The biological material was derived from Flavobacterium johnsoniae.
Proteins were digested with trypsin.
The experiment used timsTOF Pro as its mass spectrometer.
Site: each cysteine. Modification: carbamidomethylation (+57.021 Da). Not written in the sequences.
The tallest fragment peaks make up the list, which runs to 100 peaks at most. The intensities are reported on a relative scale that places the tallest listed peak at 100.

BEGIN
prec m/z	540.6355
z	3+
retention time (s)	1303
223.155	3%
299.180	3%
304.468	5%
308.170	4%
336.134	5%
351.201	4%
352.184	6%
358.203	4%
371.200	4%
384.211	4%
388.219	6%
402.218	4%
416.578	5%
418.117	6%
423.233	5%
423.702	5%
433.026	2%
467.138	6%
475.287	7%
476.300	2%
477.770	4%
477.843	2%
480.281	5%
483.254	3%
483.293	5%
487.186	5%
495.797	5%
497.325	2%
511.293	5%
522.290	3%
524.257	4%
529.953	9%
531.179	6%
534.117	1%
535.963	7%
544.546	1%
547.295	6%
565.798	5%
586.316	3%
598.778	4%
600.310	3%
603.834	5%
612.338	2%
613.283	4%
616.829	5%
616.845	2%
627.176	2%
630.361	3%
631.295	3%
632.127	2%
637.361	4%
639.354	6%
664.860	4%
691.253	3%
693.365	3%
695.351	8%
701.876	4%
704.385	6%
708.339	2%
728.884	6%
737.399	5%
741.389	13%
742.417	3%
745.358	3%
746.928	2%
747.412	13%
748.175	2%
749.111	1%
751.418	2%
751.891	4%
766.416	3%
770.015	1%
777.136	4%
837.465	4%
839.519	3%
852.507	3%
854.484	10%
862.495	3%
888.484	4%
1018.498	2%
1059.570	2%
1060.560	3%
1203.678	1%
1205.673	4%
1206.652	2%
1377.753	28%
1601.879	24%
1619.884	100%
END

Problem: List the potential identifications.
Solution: KNTALTHIHESLGAK - almost certain

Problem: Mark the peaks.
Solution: y7 2+ at 371.20, y5 at 475.29, b5-NH3 at 511.29, y6-H2O at 586.32, b6-NH3 at 612.34, b11 2+ at 616.83, b12-NH3 2+ at 664.86, b13-NH3 2+ at 693.37, b13 2+ at 701.88, b14-NH3 2+ at 728.88, b14 2+ at 737.40, y7 at 741.39, b7 at 766.42, y8 at 854.48, b8-NH3 at 862.50, y11 at 1205.67, y13 at 1377.75, parent at 1619.88

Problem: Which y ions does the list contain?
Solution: y5, y7, y8, y11 and y13.

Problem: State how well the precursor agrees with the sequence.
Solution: Since the calculated m/z is 540.6336, the error works out to +3.4 ppm.